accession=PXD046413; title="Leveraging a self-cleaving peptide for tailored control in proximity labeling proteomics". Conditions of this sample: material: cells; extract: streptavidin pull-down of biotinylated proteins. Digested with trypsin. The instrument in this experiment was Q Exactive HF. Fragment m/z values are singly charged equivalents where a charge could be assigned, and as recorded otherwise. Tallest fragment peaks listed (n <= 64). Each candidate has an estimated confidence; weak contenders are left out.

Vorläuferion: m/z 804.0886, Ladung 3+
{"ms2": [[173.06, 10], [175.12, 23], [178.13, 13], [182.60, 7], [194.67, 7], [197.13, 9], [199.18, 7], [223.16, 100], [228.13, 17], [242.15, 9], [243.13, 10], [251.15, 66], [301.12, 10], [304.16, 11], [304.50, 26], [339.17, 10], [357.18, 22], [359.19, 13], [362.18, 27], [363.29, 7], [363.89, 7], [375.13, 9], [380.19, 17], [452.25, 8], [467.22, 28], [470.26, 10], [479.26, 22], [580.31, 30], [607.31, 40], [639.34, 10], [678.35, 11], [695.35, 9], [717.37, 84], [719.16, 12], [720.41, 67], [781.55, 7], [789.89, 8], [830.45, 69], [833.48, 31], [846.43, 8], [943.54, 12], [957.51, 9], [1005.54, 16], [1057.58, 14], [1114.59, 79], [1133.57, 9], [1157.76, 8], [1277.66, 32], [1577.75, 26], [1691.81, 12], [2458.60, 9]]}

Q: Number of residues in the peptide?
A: 20 amino acid residues.

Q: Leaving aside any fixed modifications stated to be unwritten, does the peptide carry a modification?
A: No reportable modification.

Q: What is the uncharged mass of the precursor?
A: A neutral mass of 2409.244 Da follows from (m/z − 1.00728) × 3.

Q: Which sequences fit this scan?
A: HIEVQILGDQYGNILHLYER (confidence 99%)

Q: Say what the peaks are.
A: internal-GD 173.06, y1 175.12, a2 223.16, internal-VQ 228.13, internal-QI 242.15, internal-IE 243.13, b2 251.15, internal-GDQ 301.12, y2 304.16, internal-EVQ-H2O 339.17, internal-EVQ 357.18, y5^2+ 359.19, b3-H2O 362.18, b3 380.19, y3 467.22, internal-IEVQ 470.26, b4 479.26, y4 580.31, b5 607.31, y10^2+ 639.34, y5 717.37, b6 720.41, y6 830.45, b7 833.48, y7 943.54, y16-H2O^2+ 957.51, b9 1005.54, y8 1057.58, y9 1114.59, y10 1277.66, y13 1577.75